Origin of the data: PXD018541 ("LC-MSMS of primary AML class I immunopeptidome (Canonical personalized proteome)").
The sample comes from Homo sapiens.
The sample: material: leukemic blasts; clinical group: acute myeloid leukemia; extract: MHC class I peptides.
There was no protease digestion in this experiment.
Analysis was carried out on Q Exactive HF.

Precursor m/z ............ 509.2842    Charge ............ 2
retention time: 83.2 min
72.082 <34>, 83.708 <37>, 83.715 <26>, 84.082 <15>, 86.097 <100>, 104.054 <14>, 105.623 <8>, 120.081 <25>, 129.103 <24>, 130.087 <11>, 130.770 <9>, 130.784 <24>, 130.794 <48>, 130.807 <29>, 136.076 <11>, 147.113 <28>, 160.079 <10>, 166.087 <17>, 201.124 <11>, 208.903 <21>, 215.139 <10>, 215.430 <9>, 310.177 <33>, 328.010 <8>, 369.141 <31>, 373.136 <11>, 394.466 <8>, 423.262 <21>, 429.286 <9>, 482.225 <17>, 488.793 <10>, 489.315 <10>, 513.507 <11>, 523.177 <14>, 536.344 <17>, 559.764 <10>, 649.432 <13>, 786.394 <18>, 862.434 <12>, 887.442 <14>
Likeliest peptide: [-17.0265]-QAADILLYK
Assignment confidence: 0.99
Alternatives: none
PTMs: cyclisation to pyroglutamate on the N-terminus
Chemical formula: C48H76N10O14
Error: -0.4 ppm
Cleavages seen: 5 of 8
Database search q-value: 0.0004
Protein: Tryptophan--tRNA ligase, mitochondrial (WARS2, Q9UGM6)
Location: 164-172
Taxon: Homo sapiens
Neutral mass: 1016.554 Da
Stretches of unproven order: Q1-D4
Ions assigned: y1 = 147.113, y2 = 310.177, y3 = 423.262, y4 = 536.344, y5 = 649.432, b4 = 369.141, b5 = 482.225, y1-H2O = 129.103, y1-NH3 = 130.087, Imm-K-NH3 = 84.082, Imm-L/I = 86.097, Imm-Y = 136.076